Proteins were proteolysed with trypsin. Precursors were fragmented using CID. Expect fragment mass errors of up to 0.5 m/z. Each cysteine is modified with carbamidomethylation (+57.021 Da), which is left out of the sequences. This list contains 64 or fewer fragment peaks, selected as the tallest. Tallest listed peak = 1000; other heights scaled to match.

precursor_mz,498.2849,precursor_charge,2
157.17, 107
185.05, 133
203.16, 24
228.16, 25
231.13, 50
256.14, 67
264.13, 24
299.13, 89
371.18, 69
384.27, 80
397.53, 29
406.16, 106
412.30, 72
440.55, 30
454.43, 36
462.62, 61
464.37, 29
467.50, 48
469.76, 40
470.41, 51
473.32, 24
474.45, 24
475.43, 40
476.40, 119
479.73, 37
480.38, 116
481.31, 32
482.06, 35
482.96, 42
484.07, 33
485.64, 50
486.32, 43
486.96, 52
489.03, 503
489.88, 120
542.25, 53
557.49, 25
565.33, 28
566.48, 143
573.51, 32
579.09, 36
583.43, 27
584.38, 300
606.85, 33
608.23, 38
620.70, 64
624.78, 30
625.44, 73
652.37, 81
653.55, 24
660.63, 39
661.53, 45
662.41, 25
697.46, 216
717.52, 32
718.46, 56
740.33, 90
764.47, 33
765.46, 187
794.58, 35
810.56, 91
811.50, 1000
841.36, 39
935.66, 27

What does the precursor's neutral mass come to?
The neutral mass is 994.555 Da, from (m/z − 1.00728) × 2.

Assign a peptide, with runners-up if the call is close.
AININVDTK[Label:13C(6)15N(2)] - 0.99

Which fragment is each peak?
811.50 y7 | 489.03 prec-H2O(2+) | 584.38 y5 | 697.46 y6 | 185.05 b2 | 157.17 a2 | 406.16 y7(2+) | 740.33 b7 | 299.13 b3 | 384.27 a4 | 625.44 b6 | 412.30 b4 | 371.18 y3 | 256.14 y2 | 470.41 y4 | 841.36 b8

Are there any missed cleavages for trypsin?
None were missed.

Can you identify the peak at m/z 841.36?
mz=841.36; ion=b8; description=the first 8 residues (AININVDT), charge 1+

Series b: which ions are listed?
b2, b3, b4, b6, b7 and b8.

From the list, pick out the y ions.
y2, y3, y4, y5, y6 and y7.